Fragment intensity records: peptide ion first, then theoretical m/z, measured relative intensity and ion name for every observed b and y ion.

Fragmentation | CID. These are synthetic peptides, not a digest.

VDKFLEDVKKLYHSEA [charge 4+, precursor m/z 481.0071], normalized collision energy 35
  215.103/3 b(2)
  306.130/1 y(3)
  343.198/1 b(3)
  358.870/29 y(9)(3+)
  360.172/1 y(6)(2+)
  366.700/2 b(6)(2+)
  397.212/9 y(10)(3+)
  401.564/2 b(10)(3+)
  424.219/5 y(7)(2+)
  440.226/2 y(11)(3+)
  443.188/1 y(4)
  488.267/2 y(8)(2+)
  490.266/1 b(4)
  493.613/4 b(12)(3+)
  526.944/4 y(13)(3+)
  537.801/16 y(9)(2+)
  539.300/15 b(13)(3+)
  568.310/9 b(14)(3+)
  569.642/13 y(14)(3+)
  595.314/15 y(10)(2+)
  601.843/24 b(10)(2+)
  603.350/3 b(5)
  606.252/6 y(5)
  607.984/100 y(15)(3+)
  611.324/22 b(15)(3+)
  659.836/10 y(11)(2+)
  716.378/3 y(12)(2+)
  719.336/1 y(6)
  732.393/3 b(6)
  789.912/12 y(13)(2+)
  847.420/10 b(7)

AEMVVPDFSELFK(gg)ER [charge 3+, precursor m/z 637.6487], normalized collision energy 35
  201.087/5 b(2)
  304.162/1 y(2)
  332.127/6 b(3)
  431.196/7 b(4)
  530.264/9 b(5)
  546.299/2 y(3)
  585.301/2 y(8)(2+)
  691.341/66 y(10)(2+)
  693.368/3 y(4)
  740.875/32 y(11)(2+)
  790.409/23 y(12)(2+)
  806.452/1 y(5)
  855.930/100 y(13)(2+)

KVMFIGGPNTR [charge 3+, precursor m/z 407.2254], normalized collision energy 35
  175.119/4 y(1)
  228.171/2 b(2)
  244.135/81 y(4)(2+)
  272.646/45 y(5)(2+)
  276.167/4 y(2)
  301.156/100 y(6)(2+)
  310.185/26 b(5)(2+)
  338.696/32 b(6)(2+)
  357.698/14 y(7)(2+)
  359.211/9 b(3)
  367.207/69 b(7)(2+)
  390.210/14 y(3)
  431.233/16 y(8)(2+)
  472.755/3 b(9)(2+)
  487.262/66 y(4)
  496.753/6 y(9)(2+)
  506.280/68 b(4)
  523.279/2 b(10)(2+)
  544.284/21 y(5)
  546.287/5 y(10)(2+)
  601.305/87 y(6)
  619.364/52 b(5)
  676.385/21 b(6)
  733.407/20 b(7)

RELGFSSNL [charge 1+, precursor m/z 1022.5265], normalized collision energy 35
  399.235/11 b(3)
  420.209/1 y(4)
  456.257/6 b(4)
  567.277/4 y(5)
  603.325/23 b(5)
  624.299/2 y(6)
  690.357/22 b(6)
  737.383/7 y(7)
  777.389/28 b(7)
  866.425/8 y(8)
  891.432/100 b(8)

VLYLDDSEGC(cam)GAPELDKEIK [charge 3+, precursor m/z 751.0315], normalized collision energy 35
  376.223/4 b(3)
  486.274/2 y(8)(2+)
  489.307/2 b(4)
  658.829/3 y(12)(2+)
  719.361/1 b(6)
  723.351/2 y(13)(2+)
  766.867/3 y(14)(2+)
  824.380/6 y(15)(2+)
  881.894/26 y(16)(2+)
  938.436/27 y(17)(2+)
  1019.967/100 y(18)(2+)
  1076.509/2 y(19)(2+)

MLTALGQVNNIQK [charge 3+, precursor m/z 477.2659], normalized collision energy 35
  147.113/30 y(1)
  245.132/3 b(2)
  275.171/14 y(2)
  308.674/16 y(5)(2+)
  358.208/32 y(6)(2+)
  388.255/11 y(3)
  417.217/3 b(4)
  422.238/11 y(7)(2+)
  450.749/11 y(8)(2+)
  502.298/19 y(4)
  507.291/8 y(9)(2+)
  530.301/5 b(5)
  587.322/3 b(6)
  593.333/5 y(11)(2+)
  616.341/100 y(5)
  715.410/38 y(6)

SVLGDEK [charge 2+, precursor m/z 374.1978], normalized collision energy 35
  187.108/34 b(2)
  276.155/4 y(2)
  281.148/2 y(5)(2+)
  300.192/7 b(3)
  448.204/14 y(4)
  472.240/4 b(5)
  561.288/100 y(5)

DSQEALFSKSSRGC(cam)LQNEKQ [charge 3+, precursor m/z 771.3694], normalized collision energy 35
  275.171/4 y(2)
  331.125/2 b(3)
  404.214/2 y(3)
  460.167/8 b(4)
  518.257/3 y(4)
  531.205/9 b(5)
  566.780/1 y(9)(2+)
  610.296/4 y(10)(2+)
  644.289/15 b(6)
  646.315/3 y(5)
  653.812/15 y(11)(2+)
  668.828/4 b(12)(2+)
  717.860/14 y(12)(2+)
  759.400/13 y(6)
  761.376/23 y(13)(2+)
  791.357/5 b(7)
  833.896/4 b(15)(2+)
  834.910/70 y(14)(2+)
  878.389/4 b(8)
  891.452/58 y(15)(2+)
  897.926/6 b(16)(2+)
  919.430/9 y(7)
  926.970/83 y(16)(2+)
  954.947/16 b(17)(2+)
  976.452/5 y(8)
  991.492/63 y(17)(2+)
  1006.484/2 b(9)
  1019.468/53 b(18)(2+)
  1055.521/12 y(18)(2+)
  1083.516/100 b(19)(2+)
  1093.516/2 b(10)
  1306.617/2 y(11)
  1336.649/2 b(12)

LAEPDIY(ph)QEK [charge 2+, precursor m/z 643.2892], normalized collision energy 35
  185.128/4 b(2)
  314.171/16 b(3)
  404.214/2 y(3)
  411.224/1 b(4)
  438.181/3 y(6)(2+)
  486.707/35 y(7)(2+)
  526.251/1 b(5)
  551.229/15 y(8)(2+)
  586.747/5 y(9)(2+)
  647.244/6 y(4)
  760.328/4 y(5)
  875.355/3 y(6)
  972.407/100 y(7)
  1101.450/4 y(8)
  1139.466/2 b(9)

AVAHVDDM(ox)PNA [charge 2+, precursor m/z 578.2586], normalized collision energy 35
  204.098/1 y(2)
  301.151/37 y(3)
  379.209/2 b(4)
  428.187/3 b(8)(2+)
  448.186/5 y(4)
  476.713/3 b(9)(2+)
  478.277/6 b(5)
  493.206/2 y(9)(2+)
  533.735/52 b(10)(2+)
  542.740/5 y(10)(2+)
  563.213/3 y(5)
  593.304/4 b(6)
  678.240/2 y(6)
  708.331/9 b(7)
  777.308/1 y(7)
  855.367/100 b(8)
  914.367/2 y(8)
  985.404/2 y(9)

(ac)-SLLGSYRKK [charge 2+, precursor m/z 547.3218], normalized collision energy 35
  243.134/14 b(2)
  275.208/3 y(2)
  297.690/1 y(4)(2+)
  341.206/3 y(5)(2+)
  356.218/15 b(3)
  369.716/5 y(6)(2+)
  413.239/8 b(4)
  426.259/29 y(7)(2+)
  431.309/6 y(3)
  474.269/7 b(8)(2+)
  482.801/65 y(8)(2+)
  500.271/6 b(5)
  594.372/11 y(4)
  663.335/5 b(6)
  681.404/20 y(5)
  738.426/100 y(6)
  819.436/10 b(7)
  851.510/16 y(7)
  947.531/31 b(8)
  964.594/1 y(8)